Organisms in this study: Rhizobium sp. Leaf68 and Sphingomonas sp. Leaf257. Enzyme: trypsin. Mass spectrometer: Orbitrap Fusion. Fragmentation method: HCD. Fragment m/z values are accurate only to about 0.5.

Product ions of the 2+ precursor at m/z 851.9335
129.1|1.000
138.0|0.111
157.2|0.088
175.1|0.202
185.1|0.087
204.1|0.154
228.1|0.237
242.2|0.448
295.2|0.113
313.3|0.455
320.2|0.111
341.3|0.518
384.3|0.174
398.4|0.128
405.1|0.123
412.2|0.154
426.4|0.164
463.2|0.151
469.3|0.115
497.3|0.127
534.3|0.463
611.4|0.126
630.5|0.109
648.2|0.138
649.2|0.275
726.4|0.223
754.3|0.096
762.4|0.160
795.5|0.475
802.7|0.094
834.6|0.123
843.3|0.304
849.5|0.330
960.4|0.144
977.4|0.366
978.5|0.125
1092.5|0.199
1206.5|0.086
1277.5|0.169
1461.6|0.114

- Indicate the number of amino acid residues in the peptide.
  Length: 15 residues.

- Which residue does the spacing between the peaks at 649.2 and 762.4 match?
  Spacing 113.2 -> leucine or isoleucine (L/I), residue mass 113.1.

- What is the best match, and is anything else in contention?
  LKAIANDQSLDETER
Assignment confidence: 0.99

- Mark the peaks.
  * 157.2 = y1-H2O
* 175.1 = y1
* 242.2 = b2
* 295.2 = b3-H2O
* 313.3 = b3
* 398.4 = a4
* 405.1 = y3
* 426.4 = b4
* 469.3 = a5
* 497.3 = b5
* 534.3 = y4
* 611.4 = b6
* 649.2 = y5
* 726.4 = b7
* 762.4 = y6
* 795.5 = y14 2+
* 843.3 = p-H2O 2+
* 849.5 = y7
* 960.4 = y8-NH3
* 977.4 = y8
* 978.5 = y8 M+1
* 1092.5 = y9
* 1206.5 = y10
* 1277.5 = y11
* 1461.6 = y13

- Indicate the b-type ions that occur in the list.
  b2, b3, b4, b5, b6 and b7.